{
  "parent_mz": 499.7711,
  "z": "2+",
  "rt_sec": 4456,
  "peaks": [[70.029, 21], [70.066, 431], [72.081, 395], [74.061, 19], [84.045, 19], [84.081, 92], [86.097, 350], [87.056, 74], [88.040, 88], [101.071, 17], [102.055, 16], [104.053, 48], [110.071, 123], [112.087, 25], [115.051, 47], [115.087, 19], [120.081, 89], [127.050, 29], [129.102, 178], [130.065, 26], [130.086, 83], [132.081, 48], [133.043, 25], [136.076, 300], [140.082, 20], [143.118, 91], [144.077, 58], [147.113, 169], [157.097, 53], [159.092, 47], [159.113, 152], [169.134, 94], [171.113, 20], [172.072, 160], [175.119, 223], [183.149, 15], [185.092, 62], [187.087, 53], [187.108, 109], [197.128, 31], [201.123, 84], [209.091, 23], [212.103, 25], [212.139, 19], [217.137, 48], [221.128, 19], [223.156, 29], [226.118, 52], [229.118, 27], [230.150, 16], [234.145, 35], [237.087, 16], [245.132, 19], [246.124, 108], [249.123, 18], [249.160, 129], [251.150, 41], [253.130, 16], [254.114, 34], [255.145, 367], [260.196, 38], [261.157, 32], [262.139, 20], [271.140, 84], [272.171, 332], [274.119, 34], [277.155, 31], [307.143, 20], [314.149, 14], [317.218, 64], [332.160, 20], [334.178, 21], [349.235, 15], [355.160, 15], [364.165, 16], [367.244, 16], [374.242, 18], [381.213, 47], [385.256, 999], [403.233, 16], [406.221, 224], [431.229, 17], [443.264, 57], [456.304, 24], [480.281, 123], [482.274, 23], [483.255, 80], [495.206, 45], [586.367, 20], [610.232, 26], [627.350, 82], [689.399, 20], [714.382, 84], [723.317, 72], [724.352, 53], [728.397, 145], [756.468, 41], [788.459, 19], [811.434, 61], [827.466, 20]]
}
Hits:
* NGVTFYGLK (99%)
Molecular formula: C47H71N11O13 | Precursor mass error: +4.4 ppm | Intensity explained: 32% | Bonds covered: 7 of 8 | Species: Nematostella vectensis
Labelled peaks:
ion	m/z
y1+	147.113
y2+	260.196
y3+	317.218
y4+	480.281
y5+	627.350
y6+	728.397
y7+	827.466
b2+	172.072
b3+	271.140
y1-H2O+	129.102
y1-NH3+	130.086
b3-H2O+	253.130
b3-NH3+	254.114
b4-NH3+	355.160
a1+	87.056
a2+	144.077
internal YGL	334.178
immonium V	72.081
immonium T	74.061
immonium K-NH3	84.081
immonium L/I	86.097
immonium F	120.081
immonium Y	136.076

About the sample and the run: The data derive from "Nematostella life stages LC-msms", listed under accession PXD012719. The sample under study is from Nematostella vectensis. The peptides come from proteins digested with trypsin. Acquired on Q Exactive with HCD.